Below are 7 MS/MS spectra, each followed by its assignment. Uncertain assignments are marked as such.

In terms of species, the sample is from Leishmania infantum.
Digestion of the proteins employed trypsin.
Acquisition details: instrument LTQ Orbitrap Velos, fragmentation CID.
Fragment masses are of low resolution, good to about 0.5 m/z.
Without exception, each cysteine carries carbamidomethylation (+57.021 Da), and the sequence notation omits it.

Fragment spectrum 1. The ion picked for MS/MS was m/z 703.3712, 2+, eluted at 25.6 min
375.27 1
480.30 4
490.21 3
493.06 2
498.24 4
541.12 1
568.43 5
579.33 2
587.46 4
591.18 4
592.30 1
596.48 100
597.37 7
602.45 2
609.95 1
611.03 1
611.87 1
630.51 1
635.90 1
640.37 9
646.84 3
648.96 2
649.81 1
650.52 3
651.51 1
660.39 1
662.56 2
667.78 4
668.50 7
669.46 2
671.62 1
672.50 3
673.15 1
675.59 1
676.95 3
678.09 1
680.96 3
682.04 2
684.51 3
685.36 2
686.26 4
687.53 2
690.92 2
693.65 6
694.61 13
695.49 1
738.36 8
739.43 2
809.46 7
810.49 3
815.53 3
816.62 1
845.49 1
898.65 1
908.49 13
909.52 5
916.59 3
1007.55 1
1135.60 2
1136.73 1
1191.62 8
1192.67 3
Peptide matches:
- ITPSVVAFTDAER | 99%
Monoisotopic mass: 1404.7249 Da
Error: +2.1 ppm
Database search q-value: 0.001
Measured neutral mass: 1404.728 Da
Fragment annotation: 480.30 = b5-H2O | 490.21 = y4 | 498.24 = b5 | 591.18 = y5 | 592.30 = y5 isotope | 596.48 = y11++ | 597.37 = b6 | 640.37 = a7 | 646.84 = y12++ | 650.52 = b7-H2O | 651.51 = b7-H2O isotope | 668.50 = b7 | 669.46 = b7 isotope | 694.61 = precursor-H2O++ | 738.36 = y6 | 739.43 = y6 isotope | 809.46 = y7 | 810.49 = y7 isotope | 815.53 = b8 | 816.62 = b8 isotope | 908.49 = y8 | 909.52 = y8 isotope | 916.59 = b9 | 1191.62 = y11 | 1192.67 = y11 isotope

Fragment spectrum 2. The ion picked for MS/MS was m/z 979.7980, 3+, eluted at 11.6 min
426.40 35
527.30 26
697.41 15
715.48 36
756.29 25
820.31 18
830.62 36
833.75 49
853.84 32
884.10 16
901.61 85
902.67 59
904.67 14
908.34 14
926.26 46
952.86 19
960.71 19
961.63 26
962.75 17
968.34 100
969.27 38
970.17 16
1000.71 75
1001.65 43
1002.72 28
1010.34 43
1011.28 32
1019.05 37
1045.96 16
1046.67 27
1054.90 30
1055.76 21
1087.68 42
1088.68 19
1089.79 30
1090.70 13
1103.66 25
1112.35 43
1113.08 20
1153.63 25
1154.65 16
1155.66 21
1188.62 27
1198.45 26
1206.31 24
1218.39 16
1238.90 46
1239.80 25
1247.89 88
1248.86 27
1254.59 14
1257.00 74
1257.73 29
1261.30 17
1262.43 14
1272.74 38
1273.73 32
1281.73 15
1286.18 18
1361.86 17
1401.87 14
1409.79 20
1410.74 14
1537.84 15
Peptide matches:
- SETVSQQHQQQQQQGQSVADSTTPGPR | 99%
Monoisotopic mass: 2936.3609 Da
Error: +3.8 ppm
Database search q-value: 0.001
Measured neutral mass: 2936.372 Da
Fragment annotation: 426.40 = y4 | 527.30 = y5 | 715.48 = y7 | 830.62 = y8 | 833.75 = b14++ | 884.10 = y17-H2O++ | 901.61 = y9 | 902.67 = y9 isotope | 926.26 = b16++ | 960.71 = b17-H2O++ | 1000.71 = y10 | 1001.65 = y10 isotope | 1010.34 = b18-H2O++ | 1019.05 = b18++ | 1054.90 = b19++ | 1087.68 = y11 | 1088.68 = y11 isotope | 1089.79 = y20++ | 1112.35 = b20++ | 1153.63 = b10 | 1154.65 = b10 isotope | 1155.66 = b21++ | 1206.31 = b22++ | 1247.89 = b23-H2O++ | 1257.00 = b23++ | 1261.30 = y23++ | 1272.74 = y13 | 1273.73 = y13 isotope | 1281.73 = b11 | 1409.79 = b12 | 1410.74 = b12 isotope | 1537.84 = b13

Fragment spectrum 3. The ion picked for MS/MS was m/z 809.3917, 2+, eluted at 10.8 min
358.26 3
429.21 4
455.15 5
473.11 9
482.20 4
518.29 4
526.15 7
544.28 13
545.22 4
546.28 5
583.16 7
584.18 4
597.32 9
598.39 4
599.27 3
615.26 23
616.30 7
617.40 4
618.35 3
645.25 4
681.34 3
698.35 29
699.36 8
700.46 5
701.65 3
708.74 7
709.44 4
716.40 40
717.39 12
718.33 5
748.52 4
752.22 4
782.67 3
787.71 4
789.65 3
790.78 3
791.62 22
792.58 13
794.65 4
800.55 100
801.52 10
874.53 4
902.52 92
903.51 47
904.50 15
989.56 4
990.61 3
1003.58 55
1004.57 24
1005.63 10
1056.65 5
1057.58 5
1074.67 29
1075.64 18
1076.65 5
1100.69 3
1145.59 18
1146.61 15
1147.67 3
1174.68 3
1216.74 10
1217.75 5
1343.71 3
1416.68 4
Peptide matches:
- ADSGAAAATPSTVNEAGK | 99%
Monoisotopic mass: 1616.7642 Da
Error: +2.9 ppm
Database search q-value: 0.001
Measured neutral mass: 1616.769 Da
Fragment annotation: 473.11 = b6 | 518.29 = y5 | 544.28 = b7 | 545.22 = b7 isotope | 597.32 = b8-H2O | 598.39 = b8-H2O isotope | 615.26 = b8 | 616.30 = b8 isotope | 617.40 = y6 | 698.35 = b9-H2O | 699.36 = b9-H2O isotope | 716.40 = b9 | 717.39 = b9 isotope | 800.55 = precursor-H2O++ | 902.52 = y9 | 903.51 = y9 isotope | 1003.58 = y10 | 1004.57 = y10 isotope | 1056.65 = y11-H2O | 1074.67 = y11 | 1075.64 = y11 isotope | 1100.69 = b13 | 1145.59 = y12 | 1146.61 = y12 isotope | 1216.74 = y13 | 1217.75 = y13 isotope | 1343.71 = b15

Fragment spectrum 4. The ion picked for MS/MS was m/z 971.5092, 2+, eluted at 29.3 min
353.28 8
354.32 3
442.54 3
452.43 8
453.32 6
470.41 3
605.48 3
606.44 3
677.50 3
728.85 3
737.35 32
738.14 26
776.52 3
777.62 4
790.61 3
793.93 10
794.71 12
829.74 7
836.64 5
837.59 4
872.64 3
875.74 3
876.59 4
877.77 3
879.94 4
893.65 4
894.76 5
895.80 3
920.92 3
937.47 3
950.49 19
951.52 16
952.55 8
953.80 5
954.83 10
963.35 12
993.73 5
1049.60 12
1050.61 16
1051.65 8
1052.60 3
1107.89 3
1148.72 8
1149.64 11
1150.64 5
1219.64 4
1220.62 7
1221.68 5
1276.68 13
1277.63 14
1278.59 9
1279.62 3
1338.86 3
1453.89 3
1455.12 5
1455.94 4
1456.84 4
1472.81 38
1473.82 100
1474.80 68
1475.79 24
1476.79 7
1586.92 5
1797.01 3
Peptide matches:
- VSVALPVGAVVNCADNTGAK | 90%
Monoisotopic mass: 1940.9990 Da
Error: +2.5 ppm
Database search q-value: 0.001
Measured neutral mass: 1941.004 Da
Fragment annotation: 442.54 = a5 | 452.43 = b5-H2O | 470.41 = b5 | 605.48 = y6 | 737.35 = y15++ | 776.52 = b9-H2O | 794.71 = b9 | 836.64 = y8 | 875.74 = b10-H2O | 876.59 = b10-NH3 | 877.77 = b10-NH3 isotope | 893.65 = b10 | 950.49 = y9 | 963.35 = precursor-NH3++ | 1049.60 = y10 | 1148.72 = y11 | 1219.64 = y12 | 1276.68 = y13 | 1472.81 = y15

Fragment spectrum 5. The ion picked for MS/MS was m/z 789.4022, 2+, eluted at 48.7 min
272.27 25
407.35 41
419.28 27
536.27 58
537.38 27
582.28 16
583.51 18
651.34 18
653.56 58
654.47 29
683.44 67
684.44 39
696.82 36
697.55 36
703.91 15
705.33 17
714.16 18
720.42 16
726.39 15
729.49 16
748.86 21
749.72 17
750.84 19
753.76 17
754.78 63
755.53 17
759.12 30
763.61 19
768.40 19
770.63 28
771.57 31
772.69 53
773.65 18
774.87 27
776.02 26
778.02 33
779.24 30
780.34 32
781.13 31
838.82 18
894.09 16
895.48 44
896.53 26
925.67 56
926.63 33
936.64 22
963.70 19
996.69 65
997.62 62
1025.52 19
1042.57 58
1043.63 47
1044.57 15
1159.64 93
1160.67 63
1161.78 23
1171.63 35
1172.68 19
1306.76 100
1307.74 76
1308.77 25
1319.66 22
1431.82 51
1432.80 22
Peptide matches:
- DGVFYAELFEFLK | 99%
Monoisotopic mass: 1576.7813 Da
Error: +5.4 ppm
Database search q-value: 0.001
Measured neutral mass: 1576.790 Da
Fragment annotation: 272.27 = b3 | 407.35 = y3 | 419.28 = b4 | 536.27 = y4 | 537.38 = y4 isotope | 582.28 = b5 | 683.44 = y5 | 684.44 = y5 isotope | 780.34 = precursor-H2O++ | 895.48 = b8 | 896.53 = b8 isotope | 925.67 = y7 | 926.63 = y7 isotope | 996.69 = y8 | 1042.57 = b9 | 1043.63 = b9 isotope | 1159.64 = y9 | 1160.67 = y9 isotope | 1171.63 = b10 | 1172.68 = b10 isotope | 1306.76 = y10 | 1307.74 = y10 isotope | 1431.82 = b12 | 1432.80 = b12 isotope

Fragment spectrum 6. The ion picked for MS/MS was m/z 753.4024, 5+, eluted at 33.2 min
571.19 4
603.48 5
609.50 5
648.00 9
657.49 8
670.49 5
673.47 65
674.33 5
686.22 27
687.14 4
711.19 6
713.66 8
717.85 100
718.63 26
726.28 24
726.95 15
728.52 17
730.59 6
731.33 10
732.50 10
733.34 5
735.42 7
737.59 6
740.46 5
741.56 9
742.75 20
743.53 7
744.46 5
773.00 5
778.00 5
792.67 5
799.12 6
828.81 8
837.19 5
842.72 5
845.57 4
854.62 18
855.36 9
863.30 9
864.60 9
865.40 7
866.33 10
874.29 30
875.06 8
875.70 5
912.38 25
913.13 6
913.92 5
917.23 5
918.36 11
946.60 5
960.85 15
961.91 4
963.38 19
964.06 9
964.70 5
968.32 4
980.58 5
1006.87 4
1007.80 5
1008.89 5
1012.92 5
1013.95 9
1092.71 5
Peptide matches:
- VDK[GG]TVAPSTCSKPTCPPPELLGGPSVFIFPPKPK | 40%
- VDKTVAPSTCSK[GG]PTCPPPELLGGPSVFIFPPKPK | 40%
- anything else | 20%
Measured neutral mass: 3761.976 Da
Fragment annotation (best match): 648.00 = b17+++ | 673.47 = y19+++ | 686.22 = y13++ or b12-H2O++ | 713.66 = y6 | 728.52 = b6 | 742.75 = y14++ | 874.29 = b15++ | 912.38 = y17++ or b8 | 960.85 = y18++

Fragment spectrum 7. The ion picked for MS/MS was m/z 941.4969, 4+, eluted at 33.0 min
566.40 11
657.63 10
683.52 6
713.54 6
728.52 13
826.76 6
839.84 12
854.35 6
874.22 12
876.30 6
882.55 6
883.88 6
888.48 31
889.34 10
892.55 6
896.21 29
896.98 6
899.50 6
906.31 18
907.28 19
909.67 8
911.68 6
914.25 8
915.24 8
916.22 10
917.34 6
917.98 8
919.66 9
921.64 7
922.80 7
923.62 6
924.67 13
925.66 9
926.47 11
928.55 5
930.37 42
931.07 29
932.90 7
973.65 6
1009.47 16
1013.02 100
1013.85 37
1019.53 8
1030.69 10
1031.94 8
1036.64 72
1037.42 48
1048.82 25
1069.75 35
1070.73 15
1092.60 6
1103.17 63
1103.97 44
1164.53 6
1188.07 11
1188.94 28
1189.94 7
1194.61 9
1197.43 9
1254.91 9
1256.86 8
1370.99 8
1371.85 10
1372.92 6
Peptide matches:
- VDK[GG]TVAPSTCSKPTCPPPELLGGPSVFIFPPKPK | 60%
- VDKTVAPSTCSK[GG]PTCPPPELLGGPSVFIFPPKPK | 30%
Measured neutral mass: 3761.958 Da
Fragment annotation (best match): 566.40 = y5 | 657.63 = b5 or y12++ | 713.54 = y6 | 728.52 = b6 | 826.76 = y7 | 874.22 = b15++ | 931.07 = b26+++ | 973.65 = y8 | 1009.47 = y19++ | 1013.02 = y28+++ | 1019.53 = b18++ | 1036.64 = y29+++ | 1103.17 = y31+++ | 1188.07 = y22++ or b21-H2O++ | 1197.43 = b21++ | 1256.86 = y11 | 1370.99 = y13 | 1371.85 = b12-NH3 | 1372.92 = b12-NH3 isotope